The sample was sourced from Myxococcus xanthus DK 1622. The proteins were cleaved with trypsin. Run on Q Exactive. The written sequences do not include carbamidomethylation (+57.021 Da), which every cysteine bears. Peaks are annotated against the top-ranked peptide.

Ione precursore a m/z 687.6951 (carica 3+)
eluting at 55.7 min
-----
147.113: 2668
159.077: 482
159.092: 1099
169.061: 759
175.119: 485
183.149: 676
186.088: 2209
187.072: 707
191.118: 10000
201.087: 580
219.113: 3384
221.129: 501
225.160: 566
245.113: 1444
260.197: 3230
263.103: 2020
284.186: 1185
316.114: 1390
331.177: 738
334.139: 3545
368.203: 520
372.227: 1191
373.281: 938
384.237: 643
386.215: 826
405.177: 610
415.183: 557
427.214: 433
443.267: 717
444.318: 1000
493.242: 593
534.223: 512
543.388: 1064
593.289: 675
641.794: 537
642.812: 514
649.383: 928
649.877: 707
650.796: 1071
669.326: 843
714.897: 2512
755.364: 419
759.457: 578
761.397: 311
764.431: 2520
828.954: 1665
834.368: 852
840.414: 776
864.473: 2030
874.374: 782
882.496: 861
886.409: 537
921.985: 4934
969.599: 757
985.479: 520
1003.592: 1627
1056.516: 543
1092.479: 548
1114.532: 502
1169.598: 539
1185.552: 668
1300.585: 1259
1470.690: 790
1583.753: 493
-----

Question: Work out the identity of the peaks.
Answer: 147.113 -> y1, 159.077 -> int(DA-CO), 187.072 -> int(DA), 191.118 -> a2, 201.087 -> int(AE), 219.113 -> b2, 260.197 -> y2, 263.103 -> int(FD), 316.114 -> int(DAE), 334.139 -> b3, 373.281 -> y3, 405.177 -> b4, 415.183 -> int(DAEV), 444.318 -> y4, 534.223 -> b5, 543.388 -> y5, 642.812 -> b12-H2O++, 649.383 -> y12++, 714.897 -> y13++, 759.457 -> y7, 764.431 -> y14++, 828.954 -> y15++, 864.473 -> y16++, 921.985 -> y17++, 969.599 -> y9, 1092.479 -> b10

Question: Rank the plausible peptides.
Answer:
1. AFDAEVMGRDPLTDVALLK, probability 0.99